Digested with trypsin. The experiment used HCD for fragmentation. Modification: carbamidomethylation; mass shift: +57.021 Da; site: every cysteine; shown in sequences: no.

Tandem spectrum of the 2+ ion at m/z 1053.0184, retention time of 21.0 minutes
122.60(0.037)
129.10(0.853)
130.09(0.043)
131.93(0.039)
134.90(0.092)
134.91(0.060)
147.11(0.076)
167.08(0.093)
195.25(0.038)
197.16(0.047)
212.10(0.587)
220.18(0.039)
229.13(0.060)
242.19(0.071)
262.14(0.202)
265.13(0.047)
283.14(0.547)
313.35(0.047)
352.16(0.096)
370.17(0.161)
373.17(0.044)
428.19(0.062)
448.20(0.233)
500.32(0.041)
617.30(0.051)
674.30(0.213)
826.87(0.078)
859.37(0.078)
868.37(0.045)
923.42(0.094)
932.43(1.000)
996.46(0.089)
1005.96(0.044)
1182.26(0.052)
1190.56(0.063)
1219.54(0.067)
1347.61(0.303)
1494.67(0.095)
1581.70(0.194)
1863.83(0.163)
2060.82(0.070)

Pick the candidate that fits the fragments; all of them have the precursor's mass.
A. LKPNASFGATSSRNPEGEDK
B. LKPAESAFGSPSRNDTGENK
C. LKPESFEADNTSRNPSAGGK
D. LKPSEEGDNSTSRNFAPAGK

Selected: A, LKPNASFGATSSRNPEGEDK.

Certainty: very high, 99%
Annotation:
147.11: y1
262.14: y2
448.20: y4
674.30: y6
1219.54: y11
1347.61: y13
1494.67: y14
1581.70: y15
826.87: y16^2+
1863.83: y18
932.43: y18^2+
996.46: y19^2+
242.19: b2
129.10: y1-H2O
130.09: y1-NH3
373.17: y3-H2O
923.42: y18-H2O^2+
212.10: int(PN)
283.14: int(PNA)
370.17: int(PNAS)